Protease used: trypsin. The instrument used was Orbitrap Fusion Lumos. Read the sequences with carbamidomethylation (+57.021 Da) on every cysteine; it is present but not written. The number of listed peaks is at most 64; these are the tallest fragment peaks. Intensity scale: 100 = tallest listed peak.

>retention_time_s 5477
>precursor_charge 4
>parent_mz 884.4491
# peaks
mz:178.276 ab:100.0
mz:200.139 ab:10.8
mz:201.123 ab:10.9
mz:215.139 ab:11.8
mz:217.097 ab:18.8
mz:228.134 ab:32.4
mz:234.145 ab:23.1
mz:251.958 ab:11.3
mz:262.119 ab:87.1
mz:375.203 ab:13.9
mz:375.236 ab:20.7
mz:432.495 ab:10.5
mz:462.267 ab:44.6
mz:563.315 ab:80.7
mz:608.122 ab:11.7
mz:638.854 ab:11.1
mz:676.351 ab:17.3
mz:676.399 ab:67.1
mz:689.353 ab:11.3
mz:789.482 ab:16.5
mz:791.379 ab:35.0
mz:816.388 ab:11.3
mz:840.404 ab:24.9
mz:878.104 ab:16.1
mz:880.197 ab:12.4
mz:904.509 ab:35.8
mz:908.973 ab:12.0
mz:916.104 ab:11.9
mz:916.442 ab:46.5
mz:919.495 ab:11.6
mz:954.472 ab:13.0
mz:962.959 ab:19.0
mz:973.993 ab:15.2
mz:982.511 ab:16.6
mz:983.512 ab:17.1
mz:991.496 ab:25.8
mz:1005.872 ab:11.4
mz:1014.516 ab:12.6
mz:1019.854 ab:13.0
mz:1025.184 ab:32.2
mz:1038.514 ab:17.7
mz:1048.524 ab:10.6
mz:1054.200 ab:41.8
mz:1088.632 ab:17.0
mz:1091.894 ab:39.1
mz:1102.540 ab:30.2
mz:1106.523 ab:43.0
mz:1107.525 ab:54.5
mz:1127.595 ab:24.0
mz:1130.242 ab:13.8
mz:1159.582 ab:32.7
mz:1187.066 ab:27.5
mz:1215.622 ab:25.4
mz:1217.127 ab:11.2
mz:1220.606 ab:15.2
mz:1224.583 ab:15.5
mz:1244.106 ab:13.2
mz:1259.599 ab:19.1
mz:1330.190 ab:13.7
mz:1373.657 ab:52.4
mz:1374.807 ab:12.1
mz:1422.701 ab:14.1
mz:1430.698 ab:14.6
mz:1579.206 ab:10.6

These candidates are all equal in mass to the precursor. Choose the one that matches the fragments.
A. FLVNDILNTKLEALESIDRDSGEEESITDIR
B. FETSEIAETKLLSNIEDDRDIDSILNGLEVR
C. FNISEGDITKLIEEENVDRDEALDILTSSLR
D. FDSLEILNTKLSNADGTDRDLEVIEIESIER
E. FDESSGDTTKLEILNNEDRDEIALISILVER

Best fit: C

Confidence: 0.99
Annotation:
200.139	int(NI-CO)
201.123	int(IS)
215.139	int(IT)
228.134	int(NI)
262.119	b2
375.203	b3
375.236	y3
462.267	y4
563.315	y5
676.399	y6
789.482	y7
816.388	b21+++
880.197	precursor-NH3++++
904.509	y8
908.973	y16++
916.104	b24+++
991.496	b26+++
1025.184	b27+++
1088.632	y10
1091.894	y29+++
1102.540	y19++
1215.622	y21++
1259.599	b22++
1330.190	y23++
1373.657	b24++